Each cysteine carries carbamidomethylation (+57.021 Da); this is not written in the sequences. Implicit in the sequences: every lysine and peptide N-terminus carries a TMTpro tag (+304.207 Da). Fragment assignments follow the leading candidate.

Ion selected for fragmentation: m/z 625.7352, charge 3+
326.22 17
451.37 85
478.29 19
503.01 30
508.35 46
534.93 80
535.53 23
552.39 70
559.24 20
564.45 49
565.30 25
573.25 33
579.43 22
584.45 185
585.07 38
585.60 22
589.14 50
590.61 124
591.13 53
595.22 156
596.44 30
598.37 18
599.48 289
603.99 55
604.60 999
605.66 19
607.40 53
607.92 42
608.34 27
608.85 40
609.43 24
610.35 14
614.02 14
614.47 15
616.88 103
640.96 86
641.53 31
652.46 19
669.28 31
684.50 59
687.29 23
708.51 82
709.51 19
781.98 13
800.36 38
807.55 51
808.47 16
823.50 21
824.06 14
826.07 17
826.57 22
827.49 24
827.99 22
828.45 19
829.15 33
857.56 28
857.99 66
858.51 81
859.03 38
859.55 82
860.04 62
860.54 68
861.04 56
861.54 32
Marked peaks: y1 at 451.37; y2 at 508.35; b4++ at 534.93; b5++ at 584.45; b6++ at 640.96; b7++ at 684.50; y4 at 708.51; y5 at 807.55; y5 isotope at 808.47
Peptide call: KM(+15.99)ALVISGK [confident, 99%]
PTMs: oxidation on M2 | Molecular formula: C66[13C]21H154N14[15N]6O21S | Calculated mass: 1874.1845 Da | Error: -0.4 ppm | Intensity explained: 17% | Cleavages seen: 5 of 8

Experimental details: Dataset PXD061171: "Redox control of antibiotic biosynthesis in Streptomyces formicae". Origin (species): Streptomyces formicae. The sample: material: whole-cell biomass; medium: SFM agar; time: 5 days growth. The digest was prepared with trypsin. MS instrument: Orbitrap Eclipse | fragmentation: CID. Low-resolution MS/MS; allow 0.5 m/z on fragment masses.